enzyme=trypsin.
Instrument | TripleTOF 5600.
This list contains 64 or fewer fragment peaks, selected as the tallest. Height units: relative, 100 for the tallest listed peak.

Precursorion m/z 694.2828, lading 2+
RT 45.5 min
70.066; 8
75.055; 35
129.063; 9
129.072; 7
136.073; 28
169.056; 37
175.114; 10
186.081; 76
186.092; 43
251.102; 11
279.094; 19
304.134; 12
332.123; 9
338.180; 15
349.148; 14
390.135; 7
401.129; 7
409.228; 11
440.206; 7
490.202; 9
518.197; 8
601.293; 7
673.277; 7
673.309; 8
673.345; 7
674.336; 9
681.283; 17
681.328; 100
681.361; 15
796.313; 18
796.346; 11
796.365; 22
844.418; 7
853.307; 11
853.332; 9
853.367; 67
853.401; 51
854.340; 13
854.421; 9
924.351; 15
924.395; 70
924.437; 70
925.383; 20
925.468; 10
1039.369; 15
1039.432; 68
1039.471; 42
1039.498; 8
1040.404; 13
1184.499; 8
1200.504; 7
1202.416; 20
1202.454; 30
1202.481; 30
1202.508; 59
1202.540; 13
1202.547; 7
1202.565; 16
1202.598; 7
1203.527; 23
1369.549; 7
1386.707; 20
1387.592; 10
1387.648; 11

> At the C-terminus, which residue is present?
Arginine, R.

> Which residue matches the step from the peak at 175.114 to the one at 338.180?
With a residue mass of 163.063, tyrosine (Y) matches the gap of 163.066.

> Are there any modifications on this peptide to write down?
Modifications to report: none.

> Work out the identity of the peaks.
{"y1 +R": 175.11, "y2 +Y": 338.18, "y3 +A": 409.23, "y6 +GTN": 681.33, "y7 +D": 796.37, "y8 +G": 853.37, "y9 +A": 924.44, "y10 +D": 1039.43, "y11 +Y": 1202.51, "b2 +GQ": 186.09, "b3 +Y": 349.15, "y11-H2O": 1184.50, "b2-NH3": 169.06, "b3-NH3": 332.12, "b5-NH3": 518.20, "parent": 1387.59, "internal-AG": 129.06, "internal-YD-CO": 251.10, "internal-YD": 279.09, "imm Y": 136.07}

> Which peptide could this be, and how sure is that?
GQYDAGDGTNAYR, probability 99%

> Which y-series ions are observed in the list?
y1, y2, y3, y6, y7, y8, y9, y10 and y11.

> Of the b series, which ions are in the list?
b2 and b3.

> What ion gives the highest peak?
m/z: 681.328 | Ion: y6 | Description: the last 6 residues (GTNAYR), charge 1+